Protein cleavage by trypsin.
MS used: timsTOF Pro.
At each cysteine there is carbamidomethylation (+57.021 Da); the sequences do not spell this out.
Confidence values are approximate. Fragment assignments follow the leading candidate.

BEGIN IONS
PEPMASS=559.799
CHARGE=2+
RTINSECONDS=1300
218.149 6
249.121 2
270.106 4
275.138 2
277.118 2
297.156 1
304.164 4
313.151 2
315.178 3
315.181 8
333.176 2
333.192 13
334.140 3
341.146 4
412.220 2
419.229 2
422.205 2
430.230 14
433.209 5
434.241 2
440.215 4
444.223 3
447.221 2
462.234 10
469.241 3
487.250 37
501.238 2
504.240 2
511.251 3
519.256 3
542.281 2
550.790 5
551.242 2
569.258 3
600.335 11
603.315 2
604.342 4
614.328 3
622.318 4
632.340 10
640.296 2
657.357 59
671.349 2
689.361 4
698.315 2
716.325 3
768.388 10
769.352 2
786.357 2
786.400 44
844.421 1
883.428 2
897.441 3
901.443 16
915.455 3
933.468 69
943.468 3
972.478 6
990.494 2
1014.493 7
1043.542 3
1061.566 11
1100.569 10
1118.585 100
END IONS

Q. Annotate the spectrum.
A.
218.149 y2
249.121 internal FE-CO
270.106 internal GPD
277.118 internal FE
315.181 b3-H2O
333.176 y3
333.192 b3
334.140 internal FEG
341.146 internal GPDA
412.220 y4-H2O
430.230 y4
434.241 a4
444.223 b4-H2O
447.221 internal FEGL
462.234 b4
469.241 y5-H2O
487.250 y5
519.256 b5
550.790 precursor-H2O²⁺
600.335 y6
604.342 a6
614.328 b6-H2O
632.340 b6
657.357 y7
671.349 b7-H2O
689.361 b7
768.388 y8-H2O
883.428 b9-H2O
901.443 b9
915.455 y9-H2O
933.468 y9
972.478 b10
1043.542 y10-H2O
1061.566 y10
1118.585 precursor

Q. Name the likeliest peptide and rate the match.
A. GKFEGLGPDAK
Reliability: almost certain, 99%

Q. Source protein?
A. Succinate--CoA ligase [ADP-forming] subunit beta (sucC, B8GYZ1), residues 57 to 67.

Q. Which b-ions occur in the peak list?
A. b3, b4, b5, b6, b7, b9 and b10.

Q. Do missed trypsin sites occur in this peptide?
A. The peptide has 1, after K2.